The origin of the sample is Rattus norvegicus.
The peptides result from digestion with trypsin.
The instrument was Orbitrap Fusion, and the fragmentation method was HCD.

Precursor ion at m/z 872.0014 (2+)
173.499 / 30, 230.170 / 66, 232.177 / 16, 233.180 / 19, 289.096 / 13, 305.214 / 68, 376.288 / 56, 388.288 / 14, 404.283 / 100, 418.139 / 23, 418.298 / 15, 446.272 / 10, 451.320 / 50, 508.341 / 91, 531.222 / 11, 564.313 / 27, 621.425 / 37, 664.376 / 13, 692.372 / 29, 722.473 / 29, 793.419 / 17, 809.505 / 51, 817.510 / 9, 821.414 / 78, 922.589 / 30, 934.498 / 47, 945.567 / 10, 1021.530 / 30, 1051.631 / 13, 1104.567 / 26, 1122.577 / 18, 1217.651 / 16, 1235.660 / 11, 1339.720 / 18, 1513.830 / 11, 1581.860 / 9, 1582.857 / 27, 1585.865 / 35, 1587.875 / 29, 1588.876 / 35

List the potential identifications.
(+304.21)-VC(+57.02)QELSTLGK(+304.21)
Match probability: 99%
Next best: none in contention

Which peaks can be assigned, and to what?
{"289.096": "int C(+57.02)Q", "305.214": "intact tag", "376.288": "a1", "404.283": "b1", "418.139": "int C(+57.02)QE", "451.320": "y1", "508.341": "y2", "531.222": "int C(+57.02)QEL", "564.313": "b2", "621.425": "y3", "664.376": "a3", "692.372": "b3", "722.473": "y4", "793.419": "a4", "809.505": "y5", "821.414": "b4", "922.589": "y6", "934.498": "b5", "1021.530": "b6", "1051.631": "y7", "1104.567": "b7-H2O", "1122.577": "b7", "1217.651": "b8-H2O", "1235.660": "b8", "1339.720": "y9"}

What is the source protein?
Vitamin D-binding protein (Gc, P04276), residues 28 to 37.